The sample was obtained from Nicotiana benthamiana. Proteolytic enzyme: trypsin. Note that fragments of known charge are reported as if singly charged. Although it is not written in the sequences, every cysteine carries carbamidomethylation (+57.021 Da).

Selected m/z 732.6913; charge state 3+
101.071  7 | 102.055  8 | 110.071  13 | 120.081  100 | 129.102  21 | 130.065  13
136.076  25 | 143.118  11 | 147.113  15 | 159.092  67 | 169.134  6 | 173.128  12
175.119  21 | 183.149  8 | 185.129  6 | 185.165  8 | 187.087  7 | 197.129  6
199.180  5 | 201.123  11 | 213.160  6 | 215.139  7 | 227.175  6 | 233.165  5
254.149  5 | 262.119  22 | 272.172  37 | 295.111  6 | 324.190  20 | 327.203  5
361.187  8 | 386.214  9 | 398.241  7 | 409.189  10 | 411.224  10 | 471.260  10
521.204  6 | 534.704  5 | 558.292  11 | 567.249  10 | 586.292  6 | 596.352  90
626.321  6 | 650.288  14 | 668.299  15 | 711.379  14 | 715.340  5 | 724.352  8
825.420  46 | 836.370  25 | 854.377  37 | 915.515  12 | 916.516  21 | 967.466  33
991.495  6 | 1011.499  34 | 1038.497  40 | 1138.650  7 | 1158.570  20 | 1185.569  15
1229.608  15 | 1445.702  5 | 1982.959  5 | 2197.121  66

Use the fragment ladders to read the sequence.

Precursor m/z = 732.6913, charge = 3+, neutral mass = 2195.052 Da.

Beginning at water plus a proton (19.018), read the y ions from the C-terminus:
y1 175.119: +156.101 = R
y2 272.172: +97.053 = P
y3 386.214: +114.042 = N
y5 596.352: +210.138 = a mass that would fit L/I + P
y6 711.379: +115.027 = D
y7 825.420: +114.041 = N
y8 1011.499: +186.079 = W
y9 1158.570: +147.071 = F
y10 1229.608: +71.038 = A
MH+ - last y ion: 966.45 = a stretch that the mass alone does not identify

b ions: N-terminus first, starting mass one proton (1.007):
b 567.249: +566.242 = a stretch that the mass alone does not identify
b 668.299: +101.050 = T
b 854.377: +186.078 = W
b 967.466: +113.089 = L/I
b 1038.497: +71.031 = A
b 1185.569: +147.072 = F

Partial sequence: <566.242>TWLAFWND<210.138>NPR. Each L may be isoleucine.

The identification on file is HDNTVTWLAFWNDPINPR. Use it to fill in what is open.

Gap 566.242 -> HDNTV (566.245)
Gap 210.138 -> PI (210.137)
Whole peptide: calculated 2195.055 Da, measured 2195.052.

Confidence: 0.99
Matched peaks: 120.081 imm(F) | 596.352 y5 | 159.092 imm(W) | 825.420 y7 | 1038.497 b9 | 854.377 b7 | 272.172 y2 | 1011.499 y8 | 967.466 b8 | 836.370 b7-H2O | 175.119 y1 | 1158.570 y9 | 668.299 b6 | 1185.569 b10 | 1229.608 y10 | 650.288 b6-H2O | 711.379 y6 | 110.071 imm(H) | 173.128 internal-TV-CO | 201.123 internal-TV | 567.249 b5 | 386.214 y3 | 185.129 internal-LA